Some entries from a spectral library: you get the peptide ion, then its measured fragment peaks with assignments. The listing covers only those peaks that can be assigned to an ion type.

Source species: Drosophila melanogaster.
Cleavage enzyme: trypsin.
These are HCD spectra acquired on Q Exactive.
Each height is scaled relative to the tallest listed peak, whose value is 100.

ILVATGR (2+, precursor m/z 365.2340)
158.093 25 y1-NH3
175.120 35 y1
199.181 70 a2
215.114 15 y2-NH3
227.175 23 b2
316.162 18 y3-NH3
333.188 12 y3
387.200 9 y4-NH3
404.226 54 y4
503.295 100 y5
616.382 29 y6
Confidence: 0.98

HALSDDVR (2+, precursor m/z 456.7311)
110.072 100 imm H
157.133 3 int(AL-CO)
158.093 6 y1-NH3
175.119 20 y1
181.109 20 a2
185.129 3 int(AL)
209.103 22 b2
257.160 4 y2-NH3
274.187 47 y2
304.177 8 b3-H2O
318.092 5 int(SDD)
389.215 5 y3
704.355 6 y6
775.392 10 y7
Confidence: 0.99